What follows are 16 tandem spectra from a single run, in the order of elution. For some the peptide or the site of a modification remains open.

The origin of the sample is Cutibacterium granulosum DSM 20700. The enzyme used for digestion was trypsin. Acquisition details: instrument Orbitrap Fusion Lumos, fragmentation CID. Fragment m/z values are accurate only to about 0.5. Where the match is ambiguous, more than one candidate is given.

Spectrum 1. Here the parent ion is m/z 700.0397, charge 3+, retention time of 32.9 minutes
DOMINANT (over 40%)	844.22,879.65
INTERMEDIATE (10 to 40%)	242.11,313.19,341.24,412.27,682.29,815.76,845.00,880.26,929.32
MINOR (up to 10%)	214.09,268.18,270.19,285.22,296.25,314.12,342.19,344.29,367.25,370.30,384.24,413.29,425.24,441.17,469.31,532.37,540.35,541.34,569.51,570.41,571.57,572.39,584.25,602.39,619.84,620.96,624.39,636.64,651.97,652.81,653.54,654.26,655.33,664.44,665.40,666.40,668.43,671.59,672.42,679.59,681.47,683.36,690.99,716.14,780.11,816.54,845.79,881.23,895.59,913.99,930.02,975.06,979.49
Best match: AAVVAGAQQVGSAEVIN[+0.9840]GGSRR [favoured]
Fragment annotation: b3 (242.11); y2-H2O (313.19); b4 (341.24); a5 (384.24); b5 (412.27); b5 isotope (413.29); b6 (469.31); y5 (532.37); b7 (540.35); b7 isotope (541.34); y12++ (602.39); y13++ (651.97); b8 (668.43); y14++ (716.14); y15++ (780.11); y16++ (815.76); y17++ (844.22); y18++ (879.65); b10 (895.59); y19++ (929.32)

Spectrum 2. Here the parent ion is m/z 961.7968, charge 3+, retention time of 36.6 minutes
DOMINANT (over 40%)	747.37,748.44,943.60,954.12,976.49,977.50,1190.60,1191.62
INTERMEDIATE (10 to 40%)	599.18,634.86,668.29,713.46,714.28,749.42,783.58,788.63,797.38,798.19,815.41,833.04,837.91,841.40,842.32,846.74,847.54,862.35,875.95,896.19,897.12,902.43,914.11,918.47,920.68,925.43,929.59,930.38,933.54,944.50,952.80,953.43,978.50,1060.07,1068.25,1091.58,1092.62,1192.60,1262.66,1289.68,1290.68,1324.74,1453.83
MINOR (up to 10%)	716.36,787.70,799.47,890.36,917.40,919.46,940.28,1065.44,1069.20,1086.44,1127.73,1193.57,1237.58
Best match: RVAEQEGAHFAASTHVVDGGN[+0.9840]GAMELAR isolated at M+2 [uncertain]
Fragment annotation: b6 (713.46); y7 (747.37); y7 isotope (748.44); b15++ (797.38); b8 (841.40); b16++ (846.74); y8 (862.35); b17++ (896.19); y9-NH3 (902.43); y9 (919.46); b18++ (953.43); y10 (976.49); b21++ (1068.25); y11 (1091.58); y12 (1190.60); y13 (1289.68); y13 isotope (1290.68)

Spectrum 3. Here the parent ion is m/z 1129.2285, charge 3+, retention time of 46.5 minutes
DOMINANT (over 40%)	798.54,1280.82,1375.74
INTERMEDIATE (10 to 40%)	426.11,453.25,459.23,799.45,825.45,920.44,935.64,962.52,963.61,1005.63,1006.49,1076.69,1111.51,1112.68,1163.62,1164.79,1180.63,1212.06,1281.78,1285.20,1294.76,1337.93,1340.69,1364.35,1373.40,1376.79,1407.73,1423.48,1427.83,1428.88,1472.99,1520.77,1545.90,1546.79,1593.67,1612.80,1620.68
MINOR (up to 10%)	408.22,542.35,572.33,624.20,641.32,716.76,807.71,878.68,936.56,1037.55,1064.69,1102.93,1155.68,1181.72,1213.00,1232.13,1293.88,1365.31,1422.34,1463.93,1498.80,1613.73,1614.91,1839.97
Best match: AQGADVVAIHNSPDGININASC[+57.0215]GSTHPEILQAK isolated at M+1 [favoured] / AQGADVVAIHN[+0.9840]SPDGININASC[+57.0215]GSTHPEILQAK [outside chance]
Fragment annotation under the best match: y4 (459.23); b6 (542.35); y5 (572.33); b7 (641.32); y7 (798.54); y7 isotope (799.45); b9 (825.45); y17++ (920.44); y8 (935.64); y8 isotope (936.56); b10 (962.52); b10 isotope (963.61); y19++ (1005.63); b11 (1076.69); y21++ (1111.51); b12 (1163.62); b12 isotope (1164.79); y11 (1180.63); y11 isotope (1181.72); y23++ (1212.06); y24++ (1280.82); b26-H2O++ (1285.20); y12 (1340.69); b14 (1375.74); b14 isotope (1376.79); y27++ (1422.34); y13 (1427.83); y13 isotope (1428.88); b29++ (1463.93); y14 (1498.80); b16 (1545.90); b16 isotope (1546.79); y31++ (1593.67); y15 (1612.80); y15 isotope (1613.73); y17 (1839.97)

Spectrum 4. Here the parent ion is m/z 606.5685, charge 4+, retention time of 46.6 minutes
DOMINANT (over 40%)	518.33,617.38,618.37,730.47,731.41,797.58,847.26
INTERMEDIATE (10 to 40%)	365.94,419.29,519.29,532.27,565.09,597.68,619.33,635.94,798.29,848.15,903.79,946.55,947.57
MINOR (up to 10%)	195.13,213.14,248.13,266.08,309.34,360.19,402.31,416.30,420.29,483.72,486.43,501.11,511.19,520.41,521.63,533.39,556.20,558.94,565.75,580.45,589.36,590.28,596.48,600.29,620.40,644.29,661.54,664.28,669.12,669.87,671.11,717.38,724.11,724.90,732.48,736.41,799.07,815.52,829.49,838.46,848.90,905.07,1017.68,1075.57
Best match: HKPQYAPHVDTGDFVIVVNASK isolated at M+1 [favoured] / HKPQ[+0.9840]YAPHVDTGDFVIVVNASK [outside chance]
Fragment annotation under the best match: b2-H2O (248.13); b2 (266.08); y7++ (365.94); y4 (419.29); y5 (518.33); b14+++ (532.27); b15+++ (565.09); y6 (617.38); b17+++ (635.94); y7 (730.47); y7 isotope (731.41); b14++ (797.58); y8 (829.49); b15++ (847.26); b16++ (903.79)

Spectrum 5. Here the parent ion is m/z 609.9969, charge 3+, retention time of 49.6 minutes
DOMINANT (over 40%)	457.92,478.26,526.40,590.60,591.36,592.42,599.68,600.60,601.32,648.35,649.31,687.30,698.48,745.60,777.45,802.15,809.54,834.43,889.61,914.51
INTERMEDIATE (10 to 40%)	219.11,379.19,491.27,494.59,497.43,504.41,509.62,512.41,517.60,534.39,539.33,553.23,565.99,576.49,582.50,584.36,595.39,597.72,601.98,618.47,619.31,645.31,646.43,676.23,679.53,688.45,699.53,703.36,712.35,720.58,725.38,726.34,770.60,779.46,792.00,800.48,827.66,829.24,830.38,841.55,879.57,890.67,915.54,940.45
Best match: RLSILN[+0.9840]SEHEGLVFGR [favoured]
Fragment annotation: y3 (379.19); y8++ or b8++ (457.92); y4 (478.26); y13+++ (491.27); b9++ (526.40); y10++ (565.99); b11++ (619.31); y6 (648.35); y6 isotope (649.31); b6 (698.48); b6 isotope (699.53); b13++ (725.38); y7 (777.45); b15++ or y15-H2O++ (827.66); y8 or b8 (914.51)

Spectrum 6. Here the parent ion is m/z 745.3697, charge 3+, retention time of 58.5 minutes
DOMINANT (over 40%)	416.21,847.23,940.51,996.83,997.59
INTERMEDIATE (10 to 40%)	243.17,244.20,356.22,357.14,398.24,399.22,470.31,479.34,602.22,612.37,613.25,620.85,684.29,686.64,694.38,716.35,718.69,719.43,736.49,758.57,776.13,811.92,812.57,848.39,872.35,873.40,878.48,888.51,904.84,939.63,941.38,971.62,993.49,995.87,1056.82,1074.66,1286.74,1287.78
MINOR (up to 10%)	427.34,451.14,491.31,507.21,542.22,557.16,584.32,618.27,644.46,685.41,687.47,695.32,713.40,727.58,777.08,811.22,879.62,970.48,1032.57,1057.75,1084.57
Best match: IELADAAYFEGN[+0.9840]THIYLHR [probable]
Precursor error: +3.1 ppm
Fragment annotation: b2 (243.17); b3 (356.22); a4 (399.22); b4 (427.34); y7++ (470.31); b5 (542.22); y10++ (620.85); b7 (684.29); b7 isotope (685.41); y11++ (694.38); y12++ (776.13); y13++ (811.22); y14++ or b8 (847.23); y15++ (904.84); y7 (939.63); y17++ (996.83)

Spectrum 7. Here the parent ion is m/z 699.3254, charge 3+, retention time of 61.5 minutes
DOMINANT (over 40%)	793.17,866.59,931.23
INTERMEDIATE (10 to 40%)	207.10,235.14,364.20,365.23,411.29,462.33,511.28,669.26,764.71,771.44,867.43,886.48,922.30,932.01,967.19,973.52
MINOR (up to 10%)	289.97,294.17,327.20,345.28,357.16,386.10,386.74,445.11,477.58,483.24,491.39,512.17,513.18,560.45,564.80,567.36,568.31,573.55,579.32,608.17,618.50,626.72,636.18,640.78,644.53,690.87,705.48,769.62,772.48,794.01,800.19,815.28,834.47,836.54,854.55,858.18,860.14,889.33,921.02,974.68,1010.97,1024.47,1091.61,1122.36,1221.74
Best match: YAEFGEYYVSN[+0.9840]GFGVVHR isolated at M+1 [probable]
Fragment annotation: a2 (207.10); b2 (235.14); y2-H2O (294.17); b3 (364.20); y3 (411.29); a4 (483.24); b4 (511.28); y5 (567.36); b5 (568.31); y11++ (618.50); a6 (669.26); y13++ or b13++ (764.71); y7 (771.44); y7 isotope (772.48); y14++ or b14++ (793.17); y15++ (866.59); y8 (886.48); y16++ (931.23); y9 (973.52); y9 isotope (974.68); b9 (1122.36)

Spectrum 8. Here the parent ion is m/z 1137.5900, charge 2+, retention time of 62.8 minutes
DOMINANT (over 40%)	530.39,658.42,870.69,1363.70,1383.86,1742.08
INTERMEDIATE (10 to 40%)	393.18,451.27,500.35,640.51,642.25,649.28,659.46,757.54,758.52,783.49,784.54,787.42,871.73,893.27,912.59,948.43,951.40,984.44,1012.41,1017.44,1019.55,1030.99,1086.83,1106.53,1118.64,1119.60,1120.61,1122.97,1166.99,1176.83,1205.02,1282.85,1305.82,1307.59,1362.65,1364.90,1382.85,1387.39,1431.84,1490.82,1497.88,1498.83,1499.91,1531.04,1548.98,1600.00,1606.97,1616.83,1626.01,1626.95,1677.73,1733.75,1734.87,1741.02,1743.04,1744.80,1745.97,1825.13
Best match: SYGLLDQN[+0.9840]TYTFLVKPTANK [favoured]
Fragment annotation: a4 (393.18); y5 (530.39); y6-H2O (640.51); b6 (649.28); y6 (658.42); y6 isotope (659.46); y7 (757.54); y8 (870.69); y8 isotope (871.73); y10 (1118.64); y12 (1382.85); y13 (1497.88); y13 isotope (1498.83); b14 (1616.83); y14 (1626.01); y15 (1741.02); b15 (1744.80); b15 isotope (1745.97)

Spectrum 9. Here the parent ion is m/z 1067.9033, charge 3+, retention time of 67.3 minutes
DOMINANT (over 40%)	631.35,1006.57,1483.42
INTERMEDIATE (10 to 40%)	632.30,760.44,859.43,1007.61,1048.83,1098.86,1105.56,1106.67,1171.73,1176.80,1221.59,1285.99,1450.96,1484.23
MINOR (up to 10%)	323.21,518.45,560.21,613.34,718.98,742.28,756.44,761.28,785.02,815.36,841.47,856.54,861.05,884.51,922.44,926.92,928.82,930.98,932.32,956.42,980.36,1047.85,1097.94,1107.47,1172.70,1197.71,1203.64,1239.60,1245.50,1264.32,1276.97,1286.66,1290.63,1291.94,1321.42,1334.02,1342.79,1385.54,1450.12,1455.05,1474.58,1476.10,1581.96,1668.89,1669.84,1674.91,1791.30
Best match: VHPALLPLSHPLASVSGAYNAVFVEAQEAGR isolated at M+1 [uncertain] / VHPALLPLSHPLASVSGAYN[+0.9840]AVFVEAQEAGR [uncertain]
Fragment annotation under the best match: b5 (518.45); y5 (560.21); y6 (631.35); y6 isotope (632.30); y7-H2O (742.28); y7 (760.44); y7 isotope (761.28); y8 (859.43); y17++ (884.51); y9 (1006.57); y9 isotope (1007.61); b21++ (1048.83); b22++ (1097.94); y10 (1105.56); y10 isotope (1106.67); b23++ or y23-H2O++ (1171.73); y11 (1176.80); b24++ (1221.59); b25++ or y25++ (1285.99); y12 (1290.63); b26++ (1321.42); b27++ (1385.54); b28++ (1450.12); y15 (1581.96); y16 (1668.89); y16 isotope (1669.84)

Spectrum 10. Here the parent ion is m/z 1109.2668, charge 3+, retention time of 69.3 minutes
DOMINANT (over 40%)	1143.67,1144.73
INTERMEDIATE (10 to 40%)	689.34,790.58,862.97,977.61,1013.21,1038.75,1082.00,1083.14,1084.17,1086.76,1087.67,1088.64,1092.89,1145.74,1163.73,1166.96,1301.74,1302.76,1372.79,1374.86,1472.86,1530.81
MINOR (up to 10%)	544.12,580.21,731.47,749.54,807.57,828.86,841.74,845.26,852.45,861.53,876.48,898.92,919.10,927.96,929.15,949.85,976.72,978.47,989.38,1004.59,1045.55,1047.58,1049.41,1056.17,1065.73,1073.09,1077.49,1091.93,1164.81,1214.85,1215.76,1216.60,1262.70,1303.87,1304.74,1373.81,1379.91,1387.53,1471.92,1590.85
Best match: SVDLSTNYLGLPLR[+0.9840]NPIVASAGPIQQTTDGVK [outside chance] / SVDLSTNYLGLPLRN[+0.9840]PIVASAGPIQQTTDGVK [outside chance]
Fragment annotation under the best match: y7-NH3 (731.47); y17++ (841.74); a8 (852.45); y8 (876.48); b17-H2O++ (919.10); b17++ (927.96); b19++ (1013.21); b20-H2O++ or y30+++ (1047.58); y21++ (1082.00); b21-H2O++ (1083.14); y10 (1086.76); y10 isotope (1087.67); y11 (1143.67); y11 isotope (1144.73); b11 (1163.73); b11 isotope (1164.81); y13 (1301.74); y14 (1372.79); b13 (1373.81); y15 (1471.92); b14 (1530.81)

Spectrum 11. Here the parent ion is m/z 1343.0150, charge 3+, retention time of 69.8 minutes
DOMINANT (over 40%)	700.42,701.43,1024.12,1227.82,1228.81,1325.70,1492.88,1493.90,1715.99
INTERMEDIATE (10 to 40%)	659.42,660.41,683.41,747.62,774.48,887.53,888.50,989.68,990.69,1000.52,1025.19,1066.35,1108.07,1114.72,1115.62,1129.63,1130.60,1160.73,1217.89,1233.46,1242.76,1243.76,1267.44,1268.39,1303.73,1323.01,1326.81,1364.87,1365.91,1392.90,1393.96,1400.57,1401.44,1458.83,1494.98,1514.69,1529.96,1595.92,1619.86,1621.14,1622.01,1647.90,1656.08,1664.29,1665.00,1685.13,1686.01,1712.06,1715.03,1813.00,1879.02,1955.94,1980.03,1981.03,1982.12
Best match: RFALPN[+0.9840]STILIHQPAMGQATYGQ[+0.9840]ATDIEILDNEIQR [favoured] / RFALPN[+0.9840]STILIHQ[+0.9840]PAMGQATYGQATDIEILDNEIQR [outside chance] / RFALPN[+0.9840]STILIHQPAMGQ[+0.9840]ATYGQATDIEILDNEIQR [outside chance]
Fragment annotation under the best match: y5 (659.42); y5 isotope (660.41); b6 (700.42); b6 isotope (701.43); y6 (774.48); y7 (887.53); y17++ (990.69); y8 (1000.52); b20-H2O++ (1066.35); b10 (1114.72); y9 (1129.63); b11 (1227.82); b11 isotope (1228.81); y10 (1242.76); y23++ (1268.39); b12 (1364.87); b12 isotope (1365.91); y25++ (1400.57); y12 (1458.83); b13 (1492.88); b13 isotope (1493.90); b28++ (1514.69); y13 (1529.96); y29++ (1621.14); y30++ (1664.29); b31++ (1685.13); y15 (1715.99); y16 (1879.02); y17 (1980.03); y17 isotope (1981.03)

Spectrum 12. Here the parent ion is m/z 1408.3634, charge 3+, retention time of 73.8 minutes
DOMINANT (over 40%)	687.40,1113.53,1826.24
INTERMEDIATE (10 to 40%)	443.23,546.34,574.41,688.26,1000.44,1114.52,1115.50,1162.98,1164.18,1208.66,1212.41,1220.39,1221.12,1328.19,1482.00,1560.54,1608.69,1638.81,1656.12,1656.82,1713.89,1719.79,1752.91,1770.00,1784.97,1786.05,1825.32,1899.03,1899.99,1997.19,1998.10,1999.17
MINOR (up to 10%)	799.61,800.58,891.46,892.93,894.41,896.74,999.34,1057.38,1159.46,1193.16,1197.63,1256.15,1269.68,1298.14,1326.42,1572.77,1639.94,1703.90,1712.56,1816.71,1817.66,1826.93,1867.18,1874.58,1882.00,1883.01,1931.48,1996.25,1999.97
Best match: LLSFLPQNN[+0.9840]TEDAQIVNPNNDVSPDESLRDVVPLDTN[+0.9840]K [outside chance] / LLSFLPQNNTEDAQ[+0.9840]IVNPNNDVSPDESLRDVVPLDTN[+0.9840]K [outside chance] / LLSFLPQNN[+0.9840]TEDAQIVNPNN[+0.9840]DVSPDESLRDVVPLDTNK [outside chance] / LLSFLPQN[+0.9840]NTEDAQIVNPNNDVSPDESLRDVVPLDTN[+0.9840]K [outside chance]
Fragment annotation under the best match: b4-H2O (443.23); a5 (546.34); b5 (574.41); b12++ (687.40); b7 (799.61); y19++ (1057.38); y21++ (1162.98); y22++ (1220.39); y23++ (1269.68); y35-H2O+++ (1298.14); y24++ (1326.42); b14 (1572.77); y30++ (1656.12); y31-H2O++ (1703.90); b16 (1784.97); y33++ (1825.32); y17-H2O (1867.18); y34++ or b17-NH3 (1882.00); b17 (1899.03); b17 isotope (1899.99); b18 (1996.25)

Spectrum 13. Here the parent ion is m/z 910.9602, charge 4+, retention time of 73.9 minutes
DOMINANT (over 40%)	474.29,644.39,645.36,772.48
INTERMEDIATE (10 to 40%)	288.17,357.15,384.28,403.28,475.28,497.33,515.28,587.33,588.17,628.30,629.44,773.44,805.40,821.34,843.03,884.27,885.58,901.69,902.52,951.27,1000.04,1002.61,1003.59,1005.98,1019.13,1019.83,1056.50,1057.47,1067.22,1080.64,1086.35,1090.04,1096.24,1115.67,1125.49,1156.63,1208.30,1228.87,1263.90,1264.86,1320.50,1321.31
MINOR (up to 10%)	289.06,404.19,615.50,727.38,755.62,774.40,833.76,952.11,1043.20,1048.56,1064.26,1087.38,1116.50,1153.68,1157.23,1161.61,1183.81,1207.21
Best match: N[+0.9840]GAISAIVPMVSHVDHTEHDAMVIITEQGIADLR [probable]
Precursor error: +2.5 ppm
Fragment annotation: y2 (288.17); b4 (357.15); y3 (403.28); y3 isotope (404.19); y4 (474.29); y4 isotope (475.28); b6-H2O (497.33); b6 (515.28); y5 (587.33); y5 isotope (588.17); b7 (628.30); y6 (644.39); y6 isotope (645.36); b8 (727.38); y7 (772.48); y7 isotope (773.44); b23+++ (805.40); y9 (1002.61); y9 isotope (1003.59); y28+++ (1043.20); b20++ (1056.50); y10 (1115.67); y10 isotope (1116.50); b23++ (1207.21); b24++ (1263.90); b25++ (1320.50)

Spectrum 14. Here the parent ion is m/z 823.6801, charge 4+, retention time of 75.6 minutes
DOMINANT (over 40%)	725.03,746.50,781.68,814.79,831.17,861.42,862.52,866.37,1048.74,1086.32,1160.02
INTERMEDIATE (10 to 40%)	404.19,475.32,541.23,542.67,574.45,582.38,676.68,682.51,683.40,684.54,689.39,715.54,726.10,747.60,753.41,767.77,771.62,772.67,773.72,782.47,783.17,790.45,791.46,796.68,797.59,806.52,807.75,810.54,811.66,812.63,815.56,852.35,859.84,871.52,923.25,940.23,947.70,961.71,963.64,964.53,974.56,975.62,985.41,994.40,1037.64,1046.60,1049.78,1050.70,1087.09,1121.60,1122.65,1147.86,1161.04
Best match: IAVHEAGIDGLDEQLVGPTALAFIN[+0.9840]GDVADAAK [probable]
Precursor error: +7.4 ppm
Fragment annotation: y4 (404.19); y5 (475.32); y6 (574.45); y7 (689.39); b14++ (725.03); y8 (746.50); y8 isotope (747.60); b15++ (781.68); b16++ (831.17); b17++ (859.84); y9 (861.42); y9 isotope (862.52); y18++ (866.37); b10 (963.64); y10 (974.56); y10 isotope (975.62); b20++ (994.40); b22++ (1086.32); y11 (1121.60); y11 isotope (1122.65); b23++ (1160.02)

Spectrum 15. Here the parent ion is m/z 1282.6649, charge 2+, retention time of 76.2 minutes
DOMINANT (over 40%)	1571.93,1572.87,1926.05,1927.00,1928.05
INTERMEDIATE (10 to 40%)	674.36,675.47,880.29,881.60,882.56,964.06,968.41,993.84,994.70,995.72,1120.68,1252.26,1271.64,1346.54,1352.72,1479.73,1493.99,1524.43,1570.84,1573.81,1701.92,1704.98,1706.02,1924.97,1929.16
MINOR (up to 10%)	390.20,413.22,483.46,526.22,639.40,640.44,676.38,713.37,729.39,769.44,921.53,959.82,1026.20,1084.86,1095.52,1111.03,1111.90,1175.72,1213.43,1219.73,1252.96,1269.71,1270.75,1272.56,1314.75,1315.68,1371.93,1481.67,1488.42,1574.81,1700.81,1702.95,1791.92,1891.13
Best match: VIIAIEPQEPGFGYEFVN[+0.9840]AVTGGR [outside chance] / VIIAIEPQ[+0.9840]EPGFGYEFVNAVTGGR [outside chance]
Fragment annotation under the best match: y4 (390.20); b6 (639.40); y7 (675.47); y7 isotope (676.38); y9 (921.53); b9 (993.84); b9 isotope (994.70); y20++ (1084.86); y12 (1270.75); y15 (1571.93); y15 isotope (1572.87); y16 (1700.81); y18 (1926.05); y18 isotope (1927.00)

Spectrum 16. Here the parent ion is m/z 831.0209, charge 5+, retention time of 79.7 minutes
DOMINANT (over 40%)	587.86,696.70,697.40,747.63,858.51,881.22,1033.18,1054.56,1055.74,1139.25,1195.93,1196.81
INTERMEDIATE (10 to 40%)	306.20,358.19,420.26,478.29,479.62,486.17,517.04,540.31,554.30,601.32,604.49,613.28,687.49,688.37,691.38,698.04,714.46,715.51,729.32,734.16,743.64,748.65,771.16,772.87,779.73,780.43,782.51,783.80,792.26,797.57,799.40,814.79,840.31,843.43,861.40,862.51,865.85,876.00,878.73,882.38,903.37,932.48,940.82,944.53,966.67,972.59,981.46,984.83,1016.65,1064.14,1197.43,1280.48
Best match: DLQEDKEPVFDQIDQLHLLLPAVTGMMDTAVFHLDR isolated at M+1 [probable]
Fragment annotation: b8++ (478.29); b4 (486.17); y4 (540.31); b5 (601.32); y5 (687.49); b6 (729.32); y13++ (747.63); b13++ (779.73); b7 (858.51); y16++ (881.22); y27+++ (1033.18); b9 (1054.56); b9 isotope (1055.74); b19++ (1139.25); b20++ (1195.93)